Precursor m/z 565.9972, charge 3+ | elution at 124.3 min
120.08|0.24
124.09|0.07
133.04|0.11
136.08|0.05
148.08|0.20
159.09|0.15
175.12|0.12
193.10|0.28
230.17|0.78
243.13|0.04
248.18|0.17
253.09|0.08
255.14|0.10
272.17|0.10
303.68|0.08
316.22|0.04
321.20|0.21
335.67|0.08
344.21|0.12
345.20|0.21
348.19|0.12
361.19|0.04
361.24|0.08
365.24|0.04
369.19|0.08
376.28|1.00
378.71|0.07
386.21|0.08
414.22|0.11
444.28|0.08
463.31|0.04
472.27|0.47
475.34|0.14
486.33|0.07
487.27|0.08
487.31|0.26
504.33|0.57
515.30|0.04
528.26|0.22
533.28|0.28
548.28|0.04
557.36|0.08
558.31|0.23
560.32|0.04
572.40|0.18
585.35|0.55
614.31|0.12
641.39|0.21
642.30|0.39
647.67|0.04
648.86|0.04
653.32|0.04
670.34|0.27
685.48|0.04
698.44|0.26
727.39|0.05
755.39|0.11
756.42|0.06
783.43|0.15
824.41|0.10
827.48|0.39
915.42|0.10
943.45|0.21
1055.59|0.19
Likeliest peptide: (+229.16)-NQLLELDHQK(+229.16)
Confidence: 0.99
Molecular formula: C69[13C]8H128N18[15N]2O22
Calculated monoisotopic mass: 1694.9721 Da
Intensity explained: 51%
Bond coverage: 9 of 9
Specificity: one end was not made by the enzyme
Residues the ladder does not order: none
Fragment ions:
y(1)	376.28
y(2)	504.33
y(3)	641.39
y(3)²⁺	321.20
y(4)	756.42
y(4)²⁺	378.71
b(1)	344.21
b(2)	472.27
b(3)	585.35
b(4)	698.44
b(5)	827.48
b(7)	1055.59
y(2)-H2O	486.33
y(2)-NH3	487.31
a(1)	316.22
a(2)	444.28
a(3)	557.36
precursor-NH3³⁺	560.32
internal LE	243.13
internal DH	253.09
intact tag	230.17

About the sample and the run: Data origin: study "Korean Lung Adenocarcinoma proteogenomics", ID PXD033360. This sample is of Homo sapiens origin. Conditions of this sample: material: lung tissue; clinical group: never-smoker lung adenocarcinoma without EGFR or ALK alteration; extract: tryptic peptides, high-pH reversed-phase fraction, global proteome; fraction: 18. Peptides were generated by digestion with trypsin. Mass spectrometer: Q Exactive. Fragmentation method: HCD.